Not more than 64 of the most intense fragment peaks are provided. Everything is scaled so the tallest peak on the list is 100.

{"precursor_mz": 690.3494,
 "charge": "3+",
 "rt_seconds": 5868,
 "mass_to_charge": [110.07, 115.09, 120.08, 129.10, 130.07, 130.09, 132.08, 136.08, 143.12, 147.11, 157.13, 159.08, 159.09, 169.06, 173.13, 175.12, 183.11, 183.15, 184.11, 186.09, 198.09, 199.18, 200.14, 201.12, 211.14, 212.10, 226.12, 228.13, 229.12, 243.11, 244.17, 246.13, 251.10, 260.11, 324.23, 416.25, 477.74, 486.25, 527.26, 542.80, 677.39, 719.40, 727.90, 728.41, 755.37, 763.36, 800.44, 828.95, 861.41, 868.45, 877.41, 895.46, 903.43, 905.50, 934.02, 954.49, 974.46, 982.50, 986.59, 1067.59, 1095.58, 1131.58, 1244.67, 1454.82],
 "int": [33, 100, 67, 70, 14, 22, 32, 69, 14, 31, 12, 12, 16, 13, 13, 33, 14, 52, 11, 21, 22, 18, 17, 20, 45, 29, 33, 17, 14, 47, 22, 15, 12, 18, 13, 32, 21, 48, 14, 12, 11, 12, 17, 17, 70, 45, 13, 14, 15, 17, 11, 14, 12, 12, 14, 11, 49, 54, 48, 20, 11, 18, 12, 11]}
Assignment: [+57.0215]-RPSEIDINLPNPQDFEK, 45% or RPSE[+57.0215]IDINLPNPQDFEK, 20%
Same sequence; the site is what is uncertain.
Assigned peaks, taking the likeliest candidate:
- 120.08: imm(F)
- 129.10: y1-H2O+
- 130.09: y1-NH3+
- 147.11: y1+
- 527.26: b4+
- 755.37: b6+
- 763.36: y6+
- 868.45: b7+
- 877.41: y7+
- 974.46: y8+
- 982.50: b8+
- 1067.59: a9+
- 1095.58: b9+

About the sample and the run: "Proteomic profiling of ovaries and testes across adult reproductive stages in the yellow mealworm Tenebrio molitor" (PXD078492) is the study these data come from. Source organism: Tenebrio molitor. The sample: material: ovary; time: 1 days post-eclosion. The sample was digested using trypsin. Mass spectrometer Q Exactive HF, fragmentation HCD.